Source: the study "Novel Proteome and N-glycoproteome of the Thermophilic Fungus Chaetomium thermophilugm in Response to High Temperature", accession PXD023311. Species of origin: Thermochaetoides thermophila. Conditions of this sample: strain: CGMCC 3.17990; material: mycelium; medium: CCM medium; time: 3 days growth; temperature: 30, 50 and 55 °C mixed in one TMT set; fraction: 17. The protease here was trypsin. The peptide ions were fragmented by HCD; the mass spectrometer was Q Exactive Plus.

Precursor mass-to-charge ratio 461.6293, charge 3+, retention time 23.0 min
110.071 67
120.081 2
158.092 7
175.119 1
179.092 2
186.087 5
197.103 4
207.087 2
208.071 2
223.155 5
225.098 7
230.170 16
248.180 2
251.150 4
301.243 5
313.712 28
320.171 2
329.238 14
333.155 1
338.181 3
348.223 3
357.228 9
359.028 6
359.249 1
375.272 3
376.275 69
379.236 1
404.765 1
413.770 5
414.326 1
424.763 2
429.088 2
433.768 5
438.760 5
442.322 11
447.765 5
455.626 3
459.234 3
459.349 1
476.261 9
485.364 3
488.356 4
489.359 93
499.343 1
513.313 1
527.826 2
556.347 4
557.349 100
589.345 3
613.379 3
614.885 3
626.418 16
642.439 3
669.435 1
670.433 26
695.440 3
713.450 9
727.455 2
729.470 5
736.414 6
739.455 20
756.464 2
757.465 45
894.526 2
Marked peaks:
* 376.275 = y1
* 489.359 = y2
* 626.418 = y3
* 313.712 = y3^2+
* 713.450 = y4
* 357.228 = y4^2+
* 413.770 = y5^2+
* 527.826 = y7^2+
* 329.238 = b1
* 442.322 = b2
* 557.349 = b3
* 670.433 = b4
* 757.465 = b5
* 894.526 = b6
* 447.765 = b6^2+
* 359.249 = y1-NH3
* 695.440 = y4-H2O
* 348.223 = y4-H2O^2+
* 404.765 = y5-H2O^2+
* 739.455 = b5-H2O
* 438.760 = b6-H2O^2+
* 301.243 = a1
* 414.326 = a2
* 642.439 = a4
* 729.470 = a5
* 455.626 = precursor-H2O^3+
* 197.103 = internal-SH-CO
* 207.087 = internal-SH-H2O
* 223.155 = internal-HL-CO
* 225.098 = internal-SH
* 251.150 = internal-HL
* 320.171 = internal-ISH-H2O
* 338.181 = internal-ISH
* 110.071 = imm(H)
* 230.170 = whole tag
Call: (tmt)-VIDISHLK(tmt) 0.99
PTMs: a TMT 6/10/11-plex tag on the N-terminus and a TMT 6/10/11-plex tag on K8; Explained intensity: 87%; Cleavages seen: 7 of 7; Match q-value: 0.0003; Source protein: Uncharacterized protein (CTHT_0037280, G0S7X0); Location: 127-134; Organism: Chaetomium thermophilum; Stretches of unproven order: none